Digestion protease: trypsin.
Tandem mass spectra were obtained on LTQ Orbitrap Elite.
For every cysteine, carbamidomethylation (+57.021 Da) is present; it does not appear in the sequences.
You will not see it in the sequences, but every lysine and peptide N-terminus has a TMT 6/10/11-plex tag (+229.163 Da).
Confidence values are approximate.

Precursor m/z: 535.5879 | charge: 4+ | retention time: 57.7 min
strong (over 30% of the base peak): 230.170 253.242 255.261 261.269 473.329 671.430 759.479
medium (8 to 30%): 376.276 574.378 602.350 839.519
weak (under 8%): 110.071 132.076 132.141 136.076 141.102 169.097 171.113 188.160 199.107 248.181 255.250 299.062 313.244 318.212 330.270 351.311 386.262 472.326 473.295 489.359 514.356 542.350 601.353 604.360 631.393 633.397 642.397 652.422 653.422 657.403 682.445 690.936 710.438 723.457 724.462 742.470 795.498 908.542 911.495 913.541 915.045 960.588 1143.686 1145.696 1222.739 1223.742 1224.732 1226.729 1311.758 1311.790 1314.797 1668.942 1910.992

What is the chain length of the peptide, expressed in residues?
It contains 12 residues.

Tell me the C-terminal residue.
K = lysine.

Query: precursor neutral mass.
Result 2138.322 Da; calc: (m/z − 1.00728) × 4.

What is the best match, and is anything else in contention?
* GKDPSKPAPTPK (near certain)

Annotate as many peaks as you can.
230.170 whole tag, 376.276 y1, 473.329 y2, 542.350 int(PSK), 574.378 y3, 633.397 y8-H2O²⁺, 653.422 y4-H2O, 671.430 y4, 690.936 y9²⁺, 710.438 int(PSKPA), 724.462 y5-H2O, 742.470 y5, 759.479 b3, 839.519 y6